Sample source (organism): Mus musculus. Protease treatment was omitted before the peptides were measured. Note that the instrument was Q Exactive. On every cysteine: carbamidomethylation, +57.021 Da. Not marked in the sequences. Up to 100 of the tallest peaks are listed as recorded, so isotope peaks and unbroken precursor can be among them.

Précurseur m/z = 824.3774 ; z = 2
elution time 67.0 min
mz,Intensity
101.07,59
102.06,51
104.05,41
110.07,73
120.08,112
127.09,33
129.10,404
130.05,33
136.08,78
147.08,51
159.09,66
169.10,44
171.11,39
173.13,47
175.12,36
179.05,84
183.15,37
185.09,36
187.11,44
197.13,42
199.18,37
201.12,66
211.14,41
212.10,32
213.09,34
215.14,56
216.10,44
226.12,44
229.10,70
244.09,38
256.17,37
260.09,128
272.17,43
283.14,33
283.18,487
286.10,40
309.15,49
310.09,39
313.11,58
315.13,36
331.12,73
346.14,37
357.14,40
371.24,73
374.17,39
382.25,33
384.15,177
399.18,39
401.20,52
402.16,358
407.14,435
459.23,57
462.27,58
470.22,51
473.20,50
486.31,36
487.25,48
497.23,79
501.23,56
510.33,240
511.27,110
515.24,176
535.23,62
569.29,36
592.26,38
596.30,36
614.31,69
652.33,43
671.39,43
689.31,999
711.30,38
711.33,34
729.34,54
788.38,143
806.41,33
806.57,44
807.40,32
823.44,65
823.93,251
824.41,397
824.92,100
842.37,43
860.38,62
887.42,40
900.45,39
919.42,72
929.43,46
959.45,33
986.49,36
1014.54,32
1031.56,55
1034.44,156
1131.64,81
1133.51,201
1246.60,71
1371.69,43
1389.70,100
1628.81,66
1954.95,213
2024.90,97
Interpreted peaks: 104.05 -> Imm-M, 179.05 -> y1, 197.13 -> int(VP), 229.10 -> int(PM), 244.09 -> int(GDA), 256.17 -> int(AAI), 260.09 -> b3, 283.18 -> int(PGK), 310.09 -> y2, 313.11 -> b4-H2O, 315.13 -> int(GDAA), 331.12 -> b4, 346.14 -> int(VDM), 374.17 -> a5, 382.25 -> int(VPGK), 384.15 -> b5-H2O, 402.16 -> b5, 407.14 -> y3, 459.23 -> int(IVDM), 487.25 -> a6, 497.23 -> b6-H2O, 511.27 -> int(PGKPM), 515.24 -> b6, 535.23 -> y4, 592.26 -> y5, 596.30 -> b7-H2O, 614.31 -> b7, 689.31 -> y6, 711.33 -> b8-H2O, 729.34 -> b8, 788.38 -> y7, 842.37 -> b9-H2O, 860.38 -> b9, 919.42 -> y8, 959.45 -> b10, 1034.44 -> y9, 1133.51 -> y10, 1246.60 -> y11
Potential peptides:
* SGDAAIVDMVPGKPMC (99%)
Calculated monoisotopic mass: 1646.7466 Da
Precursor error: -3.9 ppm
Intensity explained: 52%
Bonds covered: 13 of 15
Protein match: Elongation factor 1-alpha 1 (Eef1a1, P10126)
Measured neutral mass: 1646.740 Da
Order not fixed by the main ion series: S1-D3